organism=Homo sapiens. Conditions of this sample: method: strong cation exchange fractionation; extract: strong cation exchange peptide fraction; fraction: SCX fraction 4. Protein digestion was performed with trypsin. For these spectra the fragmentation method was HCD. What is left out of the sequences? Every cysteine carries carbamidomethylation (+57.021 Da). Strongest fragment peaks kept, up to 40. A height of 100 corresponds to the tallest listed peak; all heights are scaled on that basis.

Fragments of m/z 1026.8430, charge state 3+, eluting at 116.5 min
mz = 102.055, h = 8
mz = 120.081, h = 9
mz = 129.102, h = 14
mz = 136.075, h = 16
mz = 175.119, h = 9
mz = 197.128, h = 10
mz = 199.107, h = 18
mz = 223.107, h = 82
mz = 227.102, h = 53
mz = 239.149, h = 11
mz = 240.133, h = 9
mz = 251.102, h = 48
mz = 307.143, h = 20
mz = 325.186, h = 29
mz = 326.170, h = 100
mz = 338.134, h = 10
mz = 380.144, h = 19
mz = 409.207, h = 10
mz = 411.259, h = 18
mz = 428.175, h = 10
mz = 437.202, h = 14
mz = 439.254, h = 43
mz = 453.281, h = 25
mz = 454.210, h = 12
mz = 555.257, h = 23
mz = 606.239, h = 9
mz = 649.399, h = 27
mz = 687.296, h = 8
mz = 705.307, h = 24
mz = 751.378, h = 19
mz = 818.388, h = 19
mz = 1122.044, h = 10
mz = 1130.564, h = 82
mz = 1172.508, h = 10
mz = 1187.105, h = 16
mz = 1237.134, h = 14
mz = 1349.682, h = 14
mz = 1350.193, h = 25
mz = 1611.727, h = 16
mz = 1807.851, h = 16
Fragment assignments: 307.143 is y(2), 454.210 is y(3), 555.257 is y(4), 751.378 is y(6), 1172.508 is y(9), 1611.727 is y(13), 1807.851 is y(15), 1130.564 is y(19)++, 1187.105 is y(20)++, 1349.682 is y(23)++, 251.102 is b(2), 380.144 is b(3), 606.239 is b(5), 705.307 is b(6), 818.388 is b(7), 129.102 is y(1)-H2O, 1122.044 is y(19)-NH3++, 687.296 is b(6)-H2O, 223.107 is a(2), 197.128 is int(PV), 199.107 is int(EP-CO), 227.102 is int(EP), 325.186 is int(PVQ), 326.170 is int(PEV), 439.254 is int(PEVI), 453.281 is int(PVQK), 649.399 is int(PVQKPV), 102.055 is imm E, 120.081 is imm F, 136.075 is imm Y, 1350.193 is y(23)++ iso1
Assignment: SYEPEVIPVQKPVPVNEFNCPVTFCK at M+1
Estimated confidence: 90%
Calculated monoisotopic mass: 3076.5038 Da | Matched intensity: 89% | Cleavages seen: 12 of 25 | Protein: Zinc finger protein 292 (ZNF292, O60281) | Position in protein: 664-689 | Taxon: Homo sapiens | Order taken from the database: S1-Y2, P4-E5, P8-K11, P12-V13, P14-E17, F18-C20, P21-V22, C25-K26